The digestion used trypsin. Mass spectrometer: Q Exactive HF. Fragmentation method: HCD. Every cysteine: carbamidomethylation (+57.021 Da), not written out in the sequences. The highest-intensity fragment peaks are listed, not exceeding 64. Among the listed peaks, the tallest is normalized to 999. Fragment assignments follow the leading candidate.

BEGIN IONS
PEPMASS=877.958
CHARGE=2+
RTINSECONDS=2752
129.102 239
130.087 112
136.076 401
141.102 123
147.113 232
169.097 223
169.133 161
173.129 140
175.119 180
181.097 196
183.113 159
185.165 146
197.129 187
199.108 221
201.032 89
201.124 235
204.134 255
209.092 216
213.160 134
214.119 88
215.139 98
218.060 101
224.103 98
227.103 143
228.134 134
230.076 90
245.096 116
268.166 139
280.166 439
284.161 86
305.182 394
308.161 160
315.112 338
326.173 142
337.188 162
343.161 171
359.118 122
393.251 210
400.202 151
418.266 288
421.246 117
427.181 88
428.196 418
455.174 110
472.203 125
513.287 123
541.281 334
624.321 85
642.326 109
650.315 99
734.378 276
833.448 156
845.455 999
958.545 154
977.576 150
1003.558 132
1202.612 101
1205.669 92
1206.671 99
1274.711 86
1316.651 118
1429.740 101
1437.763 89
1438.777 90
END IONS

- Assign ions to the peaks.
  [(147.113, "y1"), (204.134, "y2"), (305.182, "y3"), (418.266, "y4"), (845.455, "y8"), (958.545, "y9"), (1202.612, "y11"), (1316.651, "y12"), (1429.740, "y13"), (227.103, "b2"), (326.173, "b3"), (129.102, "y1-18"), (130.087, "y1-17"), (209.092, "b2-18"), (308.161, "b3-18"), (421.246, "b4-18"), (650.315, "b6-18"), (199.108, "a2"), (268.166, "int. LPG"), (315.112, "int. PGC"), (343.161, "int. LND"), (359.118, "int. NDE"), (428.196, "int. LPGC"), (472.203, "int. LNDE"), (541.281, "int. PGCII"), (642.326, "int. PGCIIT")]

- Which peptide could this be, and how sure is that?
  EPVLNDELPGCIITGK, near certain